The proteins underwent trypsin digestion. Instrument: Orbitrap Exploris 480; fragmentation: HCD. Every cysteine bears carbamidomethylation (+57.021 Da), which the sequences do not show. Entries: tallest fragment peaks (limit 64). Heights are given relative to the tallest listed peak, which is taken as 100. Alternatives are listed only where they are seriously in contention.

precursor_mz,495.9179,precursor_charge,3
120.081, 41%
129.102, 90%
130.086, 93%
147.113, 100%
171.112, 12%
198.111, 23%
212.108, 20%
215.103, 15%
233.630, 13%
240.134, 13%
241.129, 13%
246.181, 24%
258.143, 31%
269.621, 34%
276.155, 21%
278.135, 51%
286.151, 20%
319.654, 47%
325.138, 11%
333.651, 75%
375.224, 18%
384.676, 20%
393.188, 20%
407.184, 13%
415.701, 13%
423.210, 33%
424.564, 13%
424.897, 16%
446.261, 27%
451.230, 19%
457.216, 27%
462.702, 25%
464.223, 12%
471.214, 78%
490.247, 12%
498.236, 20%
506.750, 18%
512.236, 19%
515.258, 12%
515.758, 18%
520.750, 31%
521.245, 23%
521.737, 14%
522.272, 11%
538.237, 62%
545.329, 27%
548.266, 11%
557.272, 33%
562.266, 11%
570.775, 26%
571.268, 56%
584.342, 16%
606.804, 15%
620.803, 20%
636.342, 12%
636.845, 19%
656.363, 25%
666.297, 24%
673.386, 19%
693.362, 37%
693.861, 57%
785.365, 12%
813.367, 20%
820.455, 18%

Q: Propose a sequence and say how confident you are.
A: REHDQFQVAVEK
Reliability: 99%
Other contenders: none

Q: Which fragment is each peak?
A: y1 (147.11), y1-NH3 (130.09), y1-H2O (129.10), b7 2+ (471.21), b5 2+ (333.65), b4 (538.24), imm F (120.08), b4 2+ (269.62), b3 (423.21), y2-H2O (258.14), b8 2+ (520.75), y5 (545.33), y4 (446.26), y6-NH3 (656.36), b7-NH3 2+ (462.70), b5 (666.30), y2 (276.16), b6 (813.37), b2 (286.15), b3 2+ (212.11), b8-NH3 2+ (512.24), y6 (673.39), y7 (820.46), y3 (375.22), b6 2+ (407.18), a6 (785.37), p-NH3 3+ (490.25), int. VA (171.11), b5-NH3 2+ (325.14)

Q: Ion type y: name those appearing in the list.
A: y1, y2, y3, y4, y5, y6 and y7.

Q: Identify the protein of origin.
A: Triple functional domain protein isoform X1 (LOC113504138, A0A7E5WN24), residues 917 to 928.